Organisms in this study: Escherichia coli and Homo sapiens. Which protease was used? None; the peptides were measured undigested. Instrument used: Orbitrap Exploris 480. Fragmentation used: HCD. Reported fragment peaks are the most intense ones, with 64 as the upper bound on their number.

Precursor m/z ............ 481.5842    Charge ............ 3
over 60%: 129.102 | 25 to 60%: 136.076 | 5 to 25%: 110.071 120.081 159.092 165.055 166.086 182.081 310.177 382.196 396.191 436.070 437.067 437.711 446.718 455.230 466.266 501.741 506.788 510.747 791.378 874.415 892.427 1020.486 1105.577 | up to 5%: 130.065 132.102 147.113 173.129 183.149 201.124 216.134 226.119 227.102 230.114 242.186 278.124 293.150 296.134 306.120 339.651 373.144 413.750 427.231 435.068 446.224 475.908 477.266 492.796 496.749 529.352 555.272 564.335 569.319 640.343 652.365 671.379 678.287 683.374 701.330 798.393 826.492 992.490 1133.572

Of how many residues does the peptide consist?
The peptide has 12 residues.

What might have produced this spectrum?
[Gln->pyro-Glu]-QGHERSITQIKY - very strong, 99%

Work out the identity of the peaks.
immonium Y = 136.076 | b9 = 1020.486 | y1 = 182.081 | b9++ = 510.747 | immonium H = 110.071 | y2 = 310.177 | b9-H2O++ = 501.741 | b8-H2O++ = 437.711 | b8 = 892.427 | b8-H2O = 874.415 | b8++ = 446.718 | b7 = 791.378 | a10 = 1105.577 | b7++ = 396.191 | precursor-NH3+++ = 475.908 | b6++ = 339.651 | TQ internal = 230.114 | b3 = 306.120 | SI internal = 201.124 | b10 = 1133.572 | IK internal = 242.186 | a9 = 992.490 | y5 = 652.365 | b5++ = 296.134 | a3 = 278.124 | SI-CO internal = 173.129 | y2-NH3 = 293.150 | y9++ = 569.319